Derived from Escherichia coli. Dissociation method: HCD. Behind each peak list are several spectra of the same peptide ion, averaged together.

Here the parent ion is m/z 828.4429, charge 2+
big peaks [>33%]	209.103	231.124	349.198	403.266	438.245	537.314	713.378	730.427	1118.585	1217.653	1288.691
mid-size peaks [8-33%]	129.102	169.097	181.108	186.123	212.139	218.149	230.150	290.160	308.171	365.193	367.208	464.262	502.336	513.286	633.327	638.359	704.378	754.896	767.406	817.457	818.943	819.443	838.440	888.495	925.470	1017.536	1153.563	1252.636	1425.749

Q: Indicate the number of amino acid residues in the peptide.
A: Length: 15 residues.

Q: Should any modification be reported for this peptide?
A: Affirmative: carboxymethylation on K13.

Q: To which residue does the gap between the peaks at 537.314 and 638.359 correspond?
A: The step is 101.045; threonine (T) has residue mass 101.048 and matches it.

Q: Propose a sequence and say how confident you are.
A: TKHAVTEASPMVK(cm)AK (0.99)

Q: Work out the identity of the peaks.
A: 129.102 y1-H2O; 212.139 b2-H2O; 218.149 y2; 230.150 b2; 308.171 int(HAV); 349.198 b3-H2O; 367.208 b3; 438.245 b4; 537.314 b5; 638.359 b6; 767.406 b7; 819.443 precursor-H2O++; 838.440 b8; 925.470 b9; 1153.563 b11; 1252.636 b12